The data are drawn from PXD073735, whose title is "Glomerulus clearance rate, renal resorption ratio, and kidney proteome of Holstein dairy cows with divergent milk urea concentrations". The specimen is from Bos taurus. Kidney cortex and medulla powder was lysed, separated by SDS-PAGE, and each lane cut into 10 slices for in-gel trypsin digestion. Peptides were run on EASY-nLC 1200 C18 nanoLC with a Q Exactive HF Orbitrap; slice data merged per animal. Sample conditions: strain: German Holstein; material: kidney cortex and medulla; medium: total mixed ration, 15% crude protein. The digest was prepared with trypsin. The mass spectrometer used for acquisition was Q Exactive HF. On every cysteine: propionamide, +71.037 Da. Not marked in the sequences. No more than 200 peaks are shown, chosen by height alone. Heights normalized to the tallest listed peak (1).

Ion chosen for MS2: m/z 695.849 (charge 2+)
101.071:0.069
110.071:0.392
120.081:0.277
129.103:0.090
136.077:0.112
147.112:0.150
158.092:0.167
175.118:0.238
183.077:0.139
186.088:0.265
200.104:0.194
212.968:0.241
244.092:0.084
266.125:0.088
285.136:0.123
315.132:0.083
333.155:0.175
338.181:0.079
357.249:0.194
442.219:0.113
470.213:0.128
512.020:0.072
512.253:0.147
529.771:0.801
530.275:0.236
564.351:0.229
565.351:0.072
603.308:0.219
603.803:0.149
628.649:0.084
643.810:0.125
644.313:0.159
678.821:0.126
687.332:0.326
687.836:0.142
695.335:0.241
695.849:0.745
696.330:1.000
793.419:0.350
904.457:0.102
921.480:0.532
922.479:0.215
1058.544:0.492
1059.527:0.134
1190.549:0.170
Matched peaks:
imm(Q): 101.071
imm(H): 110.071
imm(F): 120.081
imm(Y): 136.077
a_2: 158.092
y_1: 175.118
b_2: 186.088
internal HQ: 266.125
internal FH: 285.136
b_3: 333.155
y_2: 338.181
a_4: 442.219
b_4: 470.213
y_8++: 529.771
y_8++ M+1: 530.275
y_4: 564.351
y_4 M+1: 565.351
y_9++: 603.308
p-NH3++: 687.332
p-NH3++ M+1: 687.836
p++: 695.849
y_6: 793.419
y_7-NH3: 904.457
y_7: 921.480
y_7 M+1: 922.479
y_8: 1058.544
Leading candidate: NAFHQNDLIYR [almost certain, 99%]
Mods: none; Chemical formula: C62H91N19O18; Matched intensity: 65%; Cleavages seen: 7 of 10; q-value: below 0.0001; Measured neutral mass: 1389.683 Da